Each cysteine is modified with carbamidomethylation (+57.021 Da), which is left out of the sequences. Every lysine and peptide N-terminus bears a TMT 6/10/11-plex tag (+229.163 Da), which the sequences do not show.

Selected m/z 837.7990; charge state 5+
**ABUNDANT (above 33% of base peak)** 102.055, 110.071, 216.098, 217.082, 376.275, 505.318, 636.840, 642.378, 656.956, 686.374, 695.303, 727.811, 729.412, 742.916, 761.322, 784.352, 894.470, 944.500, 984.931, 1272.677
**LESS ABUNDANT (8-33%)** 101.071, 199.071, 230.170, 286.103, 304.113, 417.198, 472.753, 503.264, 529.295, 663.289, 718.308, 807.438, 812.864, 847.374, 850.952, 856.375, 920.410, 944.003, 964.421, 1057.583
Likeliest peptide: ASDESNMHSHEIGSQENSEVSSELVSQLSQSHEK, probability 0.99
Formula: C165[13C]8H276N48[15N]2O68S; Calculated mass: 4183.9606 Da; Backbone bonds with an ion: 22 of 33; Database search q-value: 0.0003; Measured neutral mass: 4183.959 Da; Residues the ladder does not order: A1-D3, E4-M7, H8-H10, N17-E19, S26-Q27, S29-Q30
Interpreted peaks:
y1	376.275
y2	505.318
y3	642.378
y4	729.412
y6	944.500
y6^2+	472.753
y7	1057.583
y7^2+	529.295
y9	1272.677
y9^2+	636.840
y10^2+	686.374
y11^2+	742.916
y12^2+	807.438
y13^2+	850.952
y14^2+	894.470
y15^2+	944.003
b3	503.264
b7	964.421
b10^2+	663.289
b11^2+	727.811
b12^2+	784.352
b13^2+	812.864
b14^2+	856.375
b15^2+	920.410
b16^2+	984.931
b16^3+	656.956
b14-18^2+	847.374
int ES-18	199.071
int SQ	216.098
int ES	217.082
int SSE-18	286.103
int SSE	304.113
int SSEL	417.198
imm(Q)	101.071
imm(E)	102.055
imm(H)	110.071
whole tag	230.170

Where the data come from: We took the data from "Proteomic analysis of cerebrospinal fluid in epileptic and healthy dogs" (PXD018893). Source species: Canis lupus familiaris. Recorded for this sample: material: cerebrospinal fluid. The proteins underwent trypsin digestion. These spectra were measured on Q Exactive Plus.